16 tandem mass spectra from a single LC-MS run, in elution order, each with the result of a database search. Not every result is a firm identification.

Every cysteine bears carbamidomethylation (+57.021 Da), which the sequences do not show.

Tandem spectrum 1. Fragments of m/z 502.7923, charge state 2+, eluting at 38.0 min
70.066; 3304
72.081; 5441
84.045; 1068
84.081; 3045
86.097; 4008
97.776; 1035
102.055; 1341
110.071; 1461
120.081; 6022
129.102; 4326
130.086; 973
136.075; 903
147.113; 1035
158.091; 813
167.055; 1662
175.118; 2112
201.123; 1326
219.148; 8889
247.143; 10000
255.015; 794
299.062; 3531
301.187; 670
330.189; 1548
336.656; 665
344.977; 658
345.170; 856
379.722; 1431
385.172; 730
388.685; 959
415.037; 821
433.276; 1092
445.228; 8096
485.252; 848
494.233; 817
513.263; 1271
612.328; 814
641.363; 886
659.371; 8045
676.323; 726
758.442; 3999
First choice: FVVPEGTKK
ID confidence: highly likely
Marked peaks: 70.066 [imm(P)], 72.081 [imm(V)], 84.045 [imm(E-H2O)], 84.081 [imm(K-NH3)], 102.055 [imm(E)], 120.081 [imm(F)], 129.102 [y1-H2O], 130.086 [y1-NH3], 147.113 [y1], 219.148 [a2], 247.143 [b2], 330.189 [y6++], 379.722 [y7++], 385.172 [int. PEGT], 433.276 [y4], 513.263 [int. PEGTK], 641.363 [y6-H2O], 659.371 [y6], 758.442 [y7]

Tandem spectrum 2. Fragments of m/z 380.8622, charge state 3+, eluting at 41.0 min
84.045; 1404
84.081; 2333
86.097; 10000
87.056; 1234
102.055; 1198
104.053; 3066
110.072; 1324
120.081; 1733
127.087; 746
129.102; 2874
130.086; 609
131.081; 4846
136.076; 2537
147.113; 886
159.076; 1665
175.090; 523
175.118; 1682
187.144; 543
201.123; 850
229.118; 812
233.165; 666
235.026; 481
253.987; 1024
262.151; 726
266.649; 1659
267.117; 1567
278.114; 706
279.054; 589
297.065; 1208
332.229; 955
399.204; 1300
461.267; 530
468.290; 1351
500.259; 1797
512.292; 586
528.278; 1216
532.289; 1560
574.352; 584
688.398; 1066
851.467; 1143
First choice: SAMYNLEGKK
ID confidence: almost certain
Marked peaks: 84.045 [imm(E-H2O)], 84.081 [imm(K-NH3)], 86.097 [imm(L/I)], 87.056 [imm(N)], 102.055 [imm(E)], 104.053 [imm(M)], 129.102 [y1-H2O], 130.086 [y1-NH3], 131.081 [a2], 136.076 [imm(Y)], 147.113 [y1], 159.076 [b2], 278.114 [int. YN], 332.229 [y3], 461.267 [y4], 574.352 [y5], 688.398 [y6], 851.467 [y7]

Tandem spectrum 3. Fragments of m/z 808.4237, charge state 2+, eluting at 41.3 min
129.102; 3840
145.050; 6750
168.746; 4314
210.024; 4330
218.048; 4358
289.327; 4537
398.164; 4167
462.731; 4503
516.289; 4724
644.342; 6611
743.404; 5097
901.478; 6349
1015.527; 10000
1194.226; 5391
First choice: LTEEKNSAVQLNNR
ID confidence: highly likely
Marked peaks: 516.289 [y4], 644.342 [y5], 743.404 [y6], 901.478 [y8], 1015.527 [y9]

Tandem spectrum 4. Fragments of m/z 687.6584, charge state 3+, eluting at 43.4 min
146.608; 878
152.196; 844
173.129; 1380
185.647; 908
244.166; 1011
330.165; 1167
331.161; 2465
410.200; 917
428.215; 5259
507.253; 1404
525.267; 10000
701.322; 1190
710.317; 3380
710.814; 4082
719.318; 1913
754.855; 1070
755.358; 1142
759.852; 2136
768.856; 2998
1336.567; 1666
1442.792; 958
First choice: LSSSKDKSDSDDATVPPPSGA
ID confidence: highly likely
Marked peaks: 173.129 [a2], 331.161 [y4], 410.200 [y5-H2O], 428.215 [y5], 507.253 [y6-H2O], 525.267 [y6], 710.317 [b14-H2O++], 710.814 [b14-NH3++], 719.318 [b14++], 759.852 [b15-H2O++], 768.856 [b15++], 1336.567 [b13]

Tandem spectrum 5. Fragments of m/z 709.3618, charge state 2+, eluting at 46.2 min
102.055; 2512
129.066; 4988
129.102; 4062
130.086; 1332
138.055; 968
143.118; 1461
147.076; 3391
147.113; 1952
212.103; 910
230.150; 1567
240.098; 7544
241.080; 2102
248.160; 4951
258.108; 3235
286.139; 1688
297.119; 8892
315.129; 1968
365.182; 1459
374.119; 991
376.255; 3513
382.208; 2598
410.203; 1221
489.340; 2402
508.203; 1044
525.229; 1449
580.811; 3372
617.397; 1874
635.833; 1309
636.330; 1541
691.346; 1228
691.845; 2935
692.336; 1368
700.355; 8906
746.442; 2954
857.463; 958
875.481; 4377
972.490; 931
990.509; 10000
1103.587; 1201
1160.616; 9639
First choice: EQGLDEEQLKTK
ID confidence: almost certain
Marked peaks: 102.055 [a1], 129.102 [y1-H2O], 130.086 [y1-NH3], 147.113 [y1], 230.150 [y2-H2O], 240.098 [b2-H2O], 241.080 [b2-NH3], 248.160 [y2], 258.108 [b2], 286.139 [int. GLD], 297.119 [b3-H2O], 315.129 [b3], 374.119 [int. DEE], 376.255 [y3], 410.203 [b4-H2O], 489.340 [y4], 525.229 [b5-H2O], 580.811 [y10++], 617.397 [y5], 635.833 [y11-H2O++], 636.330 [y11-NH3++], 700.355 [parent-H2O++], 746.442 [y6], 857.463 [y7-H2O], 875.481 [y7], 972.490 [y8-H2O], 990.509 [y8], 1103.587 [y9], 1160.616 [y10]

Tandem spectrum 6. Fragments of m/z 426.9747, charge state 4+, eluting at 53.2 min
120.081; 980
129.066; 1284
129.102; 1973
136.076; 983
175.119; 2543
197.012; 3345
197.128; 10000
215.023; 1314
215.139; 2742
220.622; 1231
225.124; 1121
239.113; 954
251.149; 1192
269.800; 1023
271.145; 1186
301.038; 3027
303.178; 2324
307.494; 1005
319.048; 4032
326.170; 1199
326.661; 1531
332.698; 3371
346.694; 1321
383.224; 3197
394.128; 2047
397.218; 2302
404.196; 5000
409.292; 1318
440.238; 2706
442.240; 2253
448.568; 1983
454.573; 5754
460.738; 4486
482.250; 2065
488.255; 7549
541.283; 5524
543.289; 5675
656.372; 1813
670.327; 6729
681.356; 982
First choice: ELTGLRDIHETHQR
ID confidence: almost certain
Marked peaks: 175.119 [y1], 215.139 [a2], 220.622 [y3++], 225.124 [b2-H2O], 239.113 [int. TH], 251.149 [int. IH], 269.800 [y6+++], 271.145 [y4++], 303.178 [y2], 307.494 [y7+++], 326.170 [b3-H2O], 326.661 [y5-H2O++], 404.196 [y6++], 440.238 [y3], 442.240 [int. GLRD], 454.573 [y11+++], 460.738 [y7++], 488.255 [y12+++], 541.283 [y4], 670.327 [y5], 681.356 [y11++]

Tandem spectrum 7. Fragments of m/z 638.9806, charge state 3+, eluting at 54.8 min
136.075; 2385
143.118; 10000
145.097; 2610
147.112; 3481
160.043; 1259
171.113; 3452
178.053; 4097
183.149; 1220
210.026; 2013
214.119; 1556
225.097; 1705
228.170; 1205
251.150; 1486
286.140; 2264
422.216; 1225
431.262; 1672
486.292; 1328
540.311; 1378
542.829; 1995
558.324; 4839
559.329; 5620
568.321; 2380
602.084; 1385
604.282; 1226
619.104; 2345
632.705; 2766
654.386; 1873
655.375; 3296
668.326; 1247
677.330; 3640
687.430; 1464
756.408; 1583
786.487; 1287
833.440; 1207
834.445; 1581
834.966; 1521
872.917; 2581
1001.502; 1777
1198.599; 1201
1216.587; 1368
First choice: GLDYLHSQGTSTSHGNIK
ID confidence: almost certain
Marked peaks: 136.075 [imm(Y)], 143.118 [a2], 147.112 [y1], 171.113 [b2], 225.097 [int. HS], 251.150 [int. LH], 286.140 [b3], 422.216 [y8++], 431.262 [y4], 568.321 [y5], 668.326 [y13-H2O++], 677.330 [y13++], 756.408 [y7], 872.917 [y16++], 1001.502 [y10], 1216.587 [y12]

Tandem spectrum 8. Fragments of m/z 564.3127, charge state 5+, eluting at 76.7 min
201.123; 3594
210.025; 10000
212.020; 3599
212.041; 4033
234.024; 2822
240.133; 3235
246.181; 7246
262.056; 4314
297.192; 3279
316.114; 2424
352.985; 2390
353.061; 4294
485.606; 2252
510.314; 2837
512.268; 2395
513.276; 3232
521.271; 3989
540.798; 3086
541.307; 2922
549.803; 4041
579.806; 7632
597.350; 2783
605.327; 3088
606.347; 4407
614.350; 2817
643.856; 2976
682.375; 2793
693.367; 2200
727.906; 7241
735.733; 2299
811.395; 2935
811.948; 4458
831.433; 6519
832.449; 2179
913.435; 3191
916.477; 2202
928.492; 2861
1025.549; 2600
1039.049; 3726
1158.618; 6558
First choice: ALTVVEKPVEEPAPAKPASASLDRDVK
ID confidence: highly likely
Marked peaks: 240.133 [int. APA], 246.181 [y2], 297.192 [int. PAK], 485.606 [y14+++], 579.806 [y11++], 643.856 [y12++], 682.375 [b13++], 727.906 [y14++], 735.733 [y21+++], 811.948 [y16++], 832.449 [y7], 1039.049 [y20++], 1158.618 [y11]

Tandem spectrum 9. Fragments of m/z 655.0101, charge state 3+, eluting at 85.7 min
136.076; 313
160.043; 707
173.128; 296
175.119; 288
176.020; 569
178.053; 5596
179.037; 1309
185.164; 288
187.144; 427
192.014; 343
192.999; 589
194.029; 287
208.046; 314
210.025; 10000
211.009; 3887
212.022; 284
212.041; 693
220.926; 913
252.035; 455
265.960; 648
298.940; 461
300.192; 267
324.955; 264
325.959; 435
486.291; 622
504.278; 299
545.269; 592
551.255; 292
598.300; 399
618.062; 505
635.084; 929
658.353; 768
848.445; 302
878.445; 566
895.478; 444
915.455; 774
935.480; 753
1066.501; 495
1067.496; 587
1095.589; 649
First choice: RAESTIQELSSESERLK
ID confidence: highly likely
Marked peaks: 545.269 [b5], 658.353 [b6], 848.445 [y7], 915.455 [b8], 935.480 [y8]

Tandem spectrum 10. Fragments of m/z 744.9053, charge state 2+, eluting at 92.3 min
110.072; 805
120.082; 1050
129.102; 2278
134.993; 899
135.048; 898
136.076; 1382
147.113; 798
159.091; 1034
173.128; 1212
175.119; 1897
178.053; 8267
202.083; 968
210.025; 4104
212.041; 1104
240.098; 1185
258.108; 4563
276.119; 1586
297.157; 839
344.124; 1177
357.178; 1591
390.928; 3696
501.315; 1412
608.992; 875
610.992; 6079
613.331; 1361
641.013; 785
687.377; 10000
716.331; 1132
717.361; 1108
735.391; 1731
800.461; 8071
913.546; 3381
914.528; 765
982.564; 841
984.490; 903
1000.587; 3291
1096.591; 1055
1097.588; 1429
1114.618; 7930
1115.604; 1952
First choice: SSTVNSLIGEQVVR
ID confidence: almost certain
Marked peaks: 175.119 [y1], 202.083 [int. NS], 258.108 [b3-H2O], 276.119 [b3], 357.178 [b4-H2O], 501.315 [y4], 613.331 [y5-NH3], 687.377 [y6], 800.461 [y7], 913.546 [y8], 982.564 [y9-H2O], 1000.587 [y9], 1097.588 [y10-NH3], 1114.618 [y10]

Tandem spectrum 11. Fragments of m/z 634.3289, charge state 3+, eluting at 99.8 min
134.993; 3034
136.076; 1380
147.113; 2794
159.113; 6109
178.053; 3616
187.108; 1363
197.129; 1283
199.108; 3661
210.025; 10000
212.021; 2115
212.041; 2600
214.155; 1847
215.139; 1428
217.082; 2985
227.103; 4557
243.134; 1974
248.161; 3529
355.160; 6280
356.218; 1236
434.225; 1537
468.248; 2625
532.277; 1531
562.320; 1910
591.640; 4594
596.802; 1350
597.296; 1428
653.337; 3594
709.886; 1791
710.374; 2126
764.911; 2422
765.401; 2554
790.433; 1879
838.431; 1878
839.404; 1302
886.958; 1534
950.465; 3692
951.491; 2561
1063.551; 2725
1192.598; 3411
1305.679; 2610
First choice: GAPEQIIELCDLKGETK
ID confidence: almost certain
Marked peaks: 147.113 [y1], 199.108 [int. PE-CO], 215.139 [int. IE-CO], 227.103 [int. PE], 243.134 [int. IE], 248.161 [y2], 355.160 [b4], 356.218 [int. IIE], 434.225 [y4], 468.248 [int. PEQI], 532.277 [y9++], 562.320 [y5], 591.640 [y15+++], 596.802 [y10++], 653.337 [y11++], 709.886 [y12++], 710.374 [int. PEQIIE], 764.911 [y13-H2O++], 765.401 [y13-NH3++], 790.433 [y7], 838.431 [b8], 886.958 [y15++], 950.465 [y8], 1063.551 [y9], 1192.598 [y10], 1305.679 [y11]

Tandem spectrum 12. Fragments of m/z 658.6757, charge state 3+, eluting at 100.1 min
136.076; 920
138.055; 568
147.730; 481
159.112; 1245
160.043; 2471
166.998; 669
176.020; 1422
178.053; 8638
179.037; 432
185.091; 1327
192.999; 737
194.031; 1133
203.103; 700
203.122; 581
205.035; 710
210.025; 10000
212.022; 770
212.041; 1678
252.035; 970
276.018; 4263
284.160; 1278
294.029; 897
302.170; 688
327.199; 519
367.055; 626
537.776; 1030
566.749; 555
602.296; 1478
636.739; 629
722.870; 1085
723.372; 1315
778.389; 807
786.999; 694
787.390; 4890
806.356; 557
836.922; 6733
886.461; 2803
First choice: TTVVEQLEAQNREMVAR
ID confidence: highly likely
Marked peaks: 185.091 [b2-H2O], 203.103 [b2], 284.160 [b3-H2O], 302.170 [b3], 537.776 [y9++], 602.296 [y10++], 722.870 [y12++], 723.372 [y12++ iso1], 778.389 [y13-H2O++], 787.390 [y13++], 836.922 [y14++], 886.461 [y15++]

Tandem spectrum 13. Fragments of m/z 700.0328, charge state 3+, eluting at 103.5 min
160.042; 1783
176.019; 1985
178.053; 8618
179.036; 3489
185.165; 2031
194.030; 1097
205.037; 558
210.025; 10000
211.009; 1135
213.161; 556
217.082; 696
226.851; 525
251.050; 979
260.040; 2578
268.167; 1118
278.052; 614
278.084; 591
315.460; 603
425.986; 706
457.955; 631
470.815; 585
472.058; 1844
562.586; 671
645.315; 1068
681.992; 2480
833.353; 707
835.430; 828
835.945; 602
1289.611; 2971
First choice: VIDTPGLLPSWSDQAKNEK
ID confidence: about even
Marked peaks: 185.165 [a2], 213.161 [b2], 645.315 [y11++], 835.430 [y15++], 1289.611 [y11]

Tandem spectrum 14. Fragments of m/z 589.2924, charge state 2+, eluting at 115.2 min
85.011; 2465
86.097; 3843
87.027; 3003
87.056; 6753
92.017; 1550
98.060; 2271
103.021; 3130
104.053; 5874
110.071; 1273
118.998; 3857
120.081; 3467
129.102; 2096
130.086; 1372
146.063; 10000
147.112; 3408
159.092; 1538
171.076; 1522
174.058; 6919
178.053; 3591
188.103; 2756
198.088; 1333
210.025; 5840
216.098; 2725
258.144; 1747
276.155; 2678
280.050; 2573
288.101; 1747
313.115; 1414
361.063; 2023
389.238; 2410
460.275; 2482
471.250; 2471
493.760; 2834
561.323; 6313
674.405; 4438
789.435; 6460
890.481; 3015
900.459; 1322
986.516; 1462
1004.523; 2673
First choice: [Acetyl]-MNTDITALEK
ID confidence: almost certain
Marked peaks: 86.097 [imm(L/I)], 87.056 [imm(N)], 104.053 [imm(M)], 129.102 [y1-H2O], 130.086 [y1-NH3], 146.063 [a1], 147.112 [y1], 174.058 [b1], 188.103 [int. NT-CO], 198.088 [int. NT-H2O], 216.098 [int. NT], 258.144 [y2-H2O], 276.155 [y2], 288.101 [b2], 389.238 [y3], 460.275 [y4], 493.760 [y9-H2O++], 561.323 [y5], 674.405 [y6], 789.435 [y7], 890.481 [y8], 986.516 [y9-H2O], 1004.523 [y9]

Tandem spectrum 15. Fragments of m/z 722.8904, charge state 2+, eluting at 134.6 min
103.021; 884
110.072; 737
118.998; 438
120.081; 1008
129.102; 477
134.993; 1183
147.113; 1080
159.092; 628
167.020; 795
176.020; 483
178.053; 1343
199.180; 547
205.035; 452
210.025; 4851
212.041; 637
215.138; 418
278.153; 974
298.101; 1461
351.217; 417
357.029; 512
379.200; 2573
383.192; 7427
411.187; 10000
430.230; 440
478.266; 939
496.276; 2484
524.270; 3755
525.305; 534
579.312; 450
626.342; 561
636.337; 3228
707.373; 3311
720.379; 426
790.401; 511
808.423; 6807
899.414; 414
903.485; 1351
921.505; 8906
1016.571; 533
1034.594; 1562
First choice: [Gln->pyro-Glu]-QADLILTAGTVTMK
ID confidence: almost certain
Marked peaks: 129.102 [y1-H2O], 147.113 [y1], 215.138 [int. LT], 278.153 [y2], 298.101 [b3], 379.200 [y3], 383.192 [a4], 411.187 [b4], 478.266 [y4], 496.276 [a5], 524.270 [b5], 579.312 [y5], 636.337 [y6], 707.373 [y7], 808.423 [y8], 921.505 [y9], 1016.571 [y10-H2O], 1034.594 [y10]

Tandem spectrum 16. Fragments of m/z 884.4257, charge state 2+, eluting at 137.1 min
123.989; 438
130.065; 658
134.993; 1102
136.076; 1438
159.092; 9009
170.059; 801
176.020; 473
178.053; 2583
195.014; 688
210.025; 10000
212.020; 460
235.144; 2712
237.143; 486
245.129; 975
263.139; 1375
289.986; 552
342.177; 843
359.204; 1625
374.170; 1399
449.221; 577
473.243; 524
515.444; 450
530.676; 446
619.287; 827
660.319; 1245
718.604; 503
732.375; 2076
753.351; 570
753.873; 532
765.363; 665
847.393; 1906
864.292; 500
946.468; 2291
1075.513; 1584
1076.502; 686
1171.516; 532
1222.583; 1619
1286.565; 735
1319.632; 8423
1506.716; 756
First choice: YVWPFEVDIMEPSR
ID confidence: almost certain
Marked peaks: 136.076 [imm(Y)], 159.092 [imm(W)], 235.144 [a2], 245.129 [b2-H2O], 263.139 [b2], 342.177 [y3-NH3], 359.204 [y3], 374.170 [int. PFE], 449.221 [b3], 473.243 [int. PFEV], 619.287 [y5], 660.319 [y11++], 732.375 [y6], 753.351 [y12++], 847.393 [y7], 946.468 [y8], 1075.513 [y9], 1222.583 [y10], 1319.632 [y11], 1506.716 [b12]

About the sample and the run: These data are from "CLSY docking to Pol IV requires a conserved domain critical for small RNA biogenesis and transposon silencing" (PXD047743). The sample was sourced from Arabidopsis thaliana. Flower tissue immunoprecipitation, methanol/ammonium acetate precipitation, reduction, alkylation, trypsin digestion; Easy-nanoLC-1000 coupled to Q-Exactive Plus, data-dependent acquisition, 160 min gradient. Sample conditions: material: flowers, immunoprecipitated. enzyme=trypsin.